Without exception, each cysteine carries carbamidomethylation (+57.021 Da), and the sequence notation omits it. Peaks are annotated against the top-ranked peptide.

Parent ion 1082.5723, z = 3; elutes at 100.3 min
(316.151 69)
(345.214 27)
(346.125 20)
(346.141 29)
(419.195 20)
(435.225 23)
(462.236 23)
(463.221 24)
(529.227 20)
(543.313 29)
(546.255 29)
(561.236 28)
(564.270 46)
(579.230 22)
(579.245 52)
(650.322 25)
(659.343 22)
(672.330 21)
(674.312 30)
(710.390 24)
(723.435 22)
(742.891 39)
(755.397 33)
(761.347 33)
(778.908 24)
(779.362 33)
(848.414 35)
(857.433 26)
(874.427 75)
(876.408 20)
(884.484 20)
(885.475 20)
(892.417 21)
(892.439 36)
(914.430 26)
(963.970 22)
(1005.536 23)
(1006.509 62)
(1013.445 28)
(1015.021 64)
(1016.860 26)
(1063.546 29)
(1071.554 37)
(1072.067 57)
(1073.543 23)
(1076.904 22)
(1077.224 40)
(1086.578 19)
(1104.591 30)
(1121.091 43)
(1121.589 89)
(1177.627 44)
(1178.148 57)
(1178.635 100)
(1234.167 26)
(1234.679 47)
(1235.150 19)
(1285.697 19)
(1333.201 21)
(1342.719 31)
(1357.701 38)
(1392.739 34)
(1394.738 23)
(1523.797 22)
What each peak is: no assignments
Ranking: not identified

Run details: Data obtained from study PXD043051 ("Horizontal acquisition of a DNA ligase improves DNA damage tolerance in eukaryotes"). This one is from Adineta vaga. Conditions of this sample: material: whole animal soluble protein extract. The protease here was trypsin. Acquisition instrument: timsTOF Pro.